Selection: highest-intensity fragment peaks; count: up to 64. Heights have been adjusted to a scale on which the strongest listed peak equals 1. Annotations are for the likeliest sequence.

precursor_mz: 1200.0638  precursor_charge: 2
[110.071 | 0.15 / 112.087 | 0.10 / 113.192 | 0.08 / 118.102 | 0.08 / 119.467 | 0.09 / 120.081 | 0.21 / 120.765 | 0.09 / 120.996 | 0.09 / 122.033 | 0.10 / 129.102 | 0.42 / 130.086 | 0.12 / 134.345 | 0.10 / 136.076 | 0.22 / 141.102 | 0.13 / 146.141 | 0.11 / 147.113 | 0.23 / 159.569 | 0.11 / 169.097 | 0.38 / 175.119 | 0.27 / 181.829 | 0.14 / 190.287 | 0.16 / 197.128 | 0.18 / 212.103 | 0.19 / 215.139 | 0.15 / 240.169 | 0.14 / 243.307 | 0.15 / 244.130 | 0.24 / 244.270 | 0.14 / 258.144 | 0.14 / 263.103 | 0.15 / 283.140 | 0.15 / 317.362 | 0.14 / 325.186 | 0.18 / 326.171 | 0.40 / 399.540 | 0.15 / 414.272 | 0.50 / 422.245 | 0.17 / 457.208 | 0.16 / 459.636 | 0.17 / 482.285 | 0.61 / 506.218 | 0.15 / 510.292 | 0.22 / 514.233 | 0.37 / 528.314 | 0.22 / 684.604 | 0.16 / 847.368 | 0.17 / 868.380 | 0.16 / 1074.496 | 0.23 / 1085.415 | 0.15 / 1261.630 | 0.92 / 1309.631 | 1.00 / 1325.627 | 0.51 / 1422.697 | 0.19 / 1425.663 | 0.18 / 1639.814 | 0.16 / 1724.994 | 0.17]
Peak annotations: 110.071 (imm H), 112.087 (imm R-NH3), 120.081 (imm F), 175.119 (y1), 197.128 (b2), 325.186 (internal NLP), 326.171 (b3), 457.208 (b4), 482.285 (y4), 514.233 (b5), 847.368 (b8), 1074.496 (b10), 1261.630 (y13-CH4SO), 1325.627 (y13)
Matches:
1. [Delta:H(2)C(2)]-LGEMGGFENLPGAAAVDM[Oxidation]DHVAR - doubtful
2. [Delta:H(2)C(2)]-LGEMGGFENLP[Oxidation]GAAAVDMDHVAR - doubtful
Positional isomers that this scan does not fully resolve.

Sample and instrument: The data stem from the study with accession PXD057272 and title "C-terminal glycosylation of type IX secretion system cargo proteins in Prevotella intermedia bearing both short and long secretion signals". Derived from Prevotella intermedia ATCC 25611 = DSM 20706. The sample: strain: ATCC 25611; medium: brain-heart infusion and tryptic soy broth with hemin, vitamin K and cysteine; time: 24 h growth. The digestion used trypsin. MS instrument: Orbitrap Fusion Lumos.